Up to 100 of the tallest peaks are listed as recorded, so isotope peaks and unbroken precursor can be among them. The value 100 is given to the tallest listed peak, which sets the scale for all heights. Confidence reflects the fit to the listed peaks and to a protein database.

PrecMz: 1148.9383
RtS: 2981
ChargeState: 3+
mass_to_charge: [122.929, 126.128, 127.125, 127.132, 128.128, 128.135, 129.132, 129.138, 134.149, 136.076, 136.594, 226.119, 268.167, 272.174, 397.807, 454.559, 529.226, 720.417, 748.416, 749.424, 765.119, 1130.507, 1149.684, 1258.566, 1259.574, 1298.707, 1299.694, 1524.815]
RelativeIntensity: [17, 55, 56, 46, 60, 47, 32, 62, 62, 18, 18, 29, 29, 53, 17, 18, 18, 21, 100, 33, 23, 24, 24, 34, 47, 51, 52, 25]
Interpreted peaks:
m/z 272.174: y2
m/z 1130.507: y14
m/z 1258.566: y16
m/z 748.416: b4
m/z 1298.707: b10
m/z 226.119: int PQ
m/z 268.167: int PGL
m/z 126.128: reporter ion
m/z 127.125: reporter ion
m/z 127.132: reporter ion
m/z 128.128: reporter ion
m/z 128.135: reporter ion
m/z 129.132: reporter ion
m/z 129.138: reporter ion
m/z 134.149: reporter ion
m/z 749.424: b4 isotope
m/z 1259.574: y16 isotope
Matches:
1. [+42.0106]-ASDK[+304.2071]PGPGLEPQPVALLAVGAGGGAGGGGAMGEPR [weak]

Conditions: The sample under study is from Mus musculus. The sample: material: medial prefrontal cortex. Protein digestion was performed with trypsin. These spectra were measured on Orbitrap Fusion Lumos.